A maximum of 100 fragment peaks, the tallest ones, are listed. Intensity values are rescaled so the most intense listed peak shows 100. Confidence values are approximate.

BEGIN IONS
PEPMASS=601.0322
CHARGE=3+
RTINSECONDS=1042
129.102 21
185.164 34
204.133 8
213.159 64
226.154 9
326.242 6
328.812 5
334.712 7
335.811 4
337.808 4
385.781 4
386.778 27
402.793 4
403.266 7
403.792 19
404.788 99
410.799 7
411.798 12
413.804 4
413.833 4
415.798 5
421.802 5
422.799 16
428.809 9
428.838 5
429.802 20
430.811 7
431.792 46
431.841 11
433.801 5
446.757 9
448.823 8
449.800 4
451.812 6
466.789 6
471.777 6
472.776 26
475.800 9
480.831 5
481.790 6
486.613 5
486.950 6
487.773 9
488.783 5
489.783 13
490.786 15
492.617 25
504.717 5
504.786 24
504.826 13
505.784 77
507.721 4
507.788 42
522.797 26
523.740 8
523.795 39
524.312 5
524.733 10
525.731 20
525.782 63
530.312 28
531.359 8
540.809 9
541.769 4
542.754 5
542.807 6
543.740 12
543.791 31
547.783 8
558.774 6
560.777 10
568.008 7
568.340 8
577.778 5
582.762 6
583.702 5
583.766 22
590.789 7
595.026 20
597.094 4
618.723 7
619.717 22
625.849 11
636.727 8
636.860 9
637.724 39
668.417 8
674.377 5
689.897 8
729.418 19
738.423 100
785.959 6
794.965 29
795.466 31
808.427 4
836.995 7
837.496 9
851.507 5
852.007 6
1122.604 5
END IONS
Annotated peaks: 204.133 -> y(2), 403.266 -> y(4), 531.359 -> y(5), 668.417 -> y(6), 334.712 -> y(6)++, 446.757 -> y(8)++, 1122.604 -> y(10), 625.849 -> y(11)++, 689.897 -> y(12)++, 738.423 -> y(13)++, 492.617 -> y(13)+++, 794.965 -> y(14)++, 530.312 -> y(14)+++, 851.507 -> y(15)++, 568.008 -> y(15)+++, 213.159 -> b(2), 326.242 -> b(3), 129.102 -> y(1)-H2O, 729.418 -> y(13)-H2O++, 785.959 -> y(14)-H2O++, 185.164 -> a(2), 595.026 -> prec-H2O+++, 568.340 -> y(15)+++ iso1, 795.466 -> y(14)++ iso1, 852.007 -> y(15)++ iso1
Sequence: VLLPKKTESHHKAKGK, probability 0.99
Molecular formula: C81H141N25O21
Precursor mass error: +0.8 ppm
Backbone bonds with an ion: 11 of 15

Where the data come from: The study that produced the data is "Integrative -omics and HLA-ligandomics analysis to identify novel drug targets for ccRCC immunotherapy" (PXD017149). The sample was taken from Homo sapiens. Experimental condition: material: tumor tissue; clinical group: clear cell renal cell carcinoma; extract: HLA class II peptides (Tü39 and L243 immunoprecipitation). Protease treatment was omitted before the peptides were measured. Instrument = LTQ Orbitrap; fragmentation = HCD.